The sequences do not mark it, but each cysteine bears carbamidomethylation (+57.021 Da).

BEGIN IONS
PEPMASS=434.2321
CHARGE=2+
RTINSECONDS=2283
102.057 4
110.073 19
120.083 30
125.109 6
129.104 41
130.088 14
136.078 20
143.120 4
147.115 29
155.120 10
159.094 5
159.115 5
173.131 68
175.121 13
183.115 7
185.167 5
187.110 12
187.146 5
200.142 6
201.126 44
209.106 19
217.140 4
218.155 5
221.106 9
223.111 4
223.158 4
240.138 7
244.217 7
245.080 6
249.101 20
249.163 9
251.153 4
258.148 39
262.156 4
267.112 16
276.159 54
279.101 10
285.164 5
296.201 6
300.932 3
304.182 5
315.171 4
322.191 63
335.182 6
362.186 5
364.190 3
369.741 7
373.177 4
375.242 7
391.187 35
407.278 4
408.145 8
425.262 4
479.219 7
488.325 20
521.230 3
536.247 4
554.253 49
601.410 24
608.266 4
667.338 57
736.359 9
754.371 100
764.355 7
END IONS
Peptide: LSLYDEK
Est. probability: 99%
Modified residues: none
Theoretical neutral mass: 866.4385 Da
Precursor error: +12.8 ppm
Share of listed intensity explained: 61%
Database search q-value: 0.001
From protein: Thiamine diphosphokinase (CKN69_10830, A0A5F0MCC7)
Residues whose order the peaks leave open: none
Labelled peaks:
147.115 → y1
276.159 → y2
391.187 → y3
554.253 → y4
667.338 → y5
754.371 → y6
201.126 → b2
129.104 → y1-H2O
130.088 → y1-NH3
258.148 → y2-H2O
373.177 → y3-H2O
536.247 → y4-H2O
736.359 → y6-H2O
183.115 → b2-H2O
296.201 → b3-H2O
173.131 → a2
245.080 → int(DE)
279.101 → int(YD)
364.190 → int(SLY)
408.145 → int(YDE)
479.219 → int(SLYD)
521.230 → int(LYDE)
102.057 → Imm-E
136.078 → Imm-Y

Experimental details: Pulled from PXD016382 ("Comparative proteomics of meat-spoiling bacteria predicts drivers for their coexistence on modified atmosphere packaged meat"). Sample conditions: material: bacterial cells; medium: meat simulation medium; time: exponential growth phase. The protease here was trypsin. MS/MS on Q Exactive HF-X, fragmentation by HCD.